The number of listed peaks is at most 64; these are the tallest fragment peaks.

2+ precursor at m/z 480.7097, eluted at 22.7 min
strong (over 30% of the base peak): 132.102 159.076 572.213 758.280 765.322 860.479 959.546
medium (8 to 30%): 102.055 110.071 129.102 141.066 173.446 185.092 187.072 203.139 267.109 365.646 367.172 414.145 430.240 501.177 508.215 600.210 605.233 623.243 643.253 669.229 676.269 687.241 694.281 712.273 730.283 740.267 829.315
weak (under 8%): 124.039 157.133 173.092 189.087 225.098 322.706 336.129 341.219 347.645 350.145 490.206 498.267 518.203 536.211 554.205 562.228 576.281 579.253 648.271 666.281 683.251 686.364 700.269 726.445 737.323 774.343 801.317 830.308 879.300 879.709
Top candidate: GEM[Oxidation]EHSAAL
P(correct): 99%
Modifications: oxidation on M3
Error: +3.1 ppm
Explained intensity: 53%
Bond coverage: 6 of 8
From protein: Sorting nexin-29 (SNX29, Q8TEQ0)
Position in protein: 497-505
Organism: Homo sapiens
Residues whose order the peaks leave open: G1-E2, M3-E4
Annotation:
| m/z | ion |
|---|---|
| 132.102 | y1 |
| 203.139 | y2 |
| 498.267 | y5 |
| 774.343 | y7 |
| 187.072 | b2 |
| 600.210 | b5 |
| 687.241 | b6 |
| 758.280 | b7 |
| 829.315 | b8 |
| 536.211 | b5-CH4SO |
| 623.243 | b6-CH4SO |
| 669.229 | b6-H2O |
| 694.281 | b7-CH4SO |
| 740.267 | b7-H2O |
| 765.322 | b8-CH4SO |
| 159.076 | a2 |
| 572.213 | a5 |
| 730.283 | a7 |
| 801.317 | a8 |
| 367.172 | int(HSAA) |
| 414.145 | int(M[Oxidation]EH) |
| 501.177 | int(M[Oxidation]EHS) |
| 102.055 | E immonium |
| 110.071 | H immonium |

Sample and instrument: Sample from Homo sapiens. Protease digestion: not performed. The instrument was Orbitrap Fusion.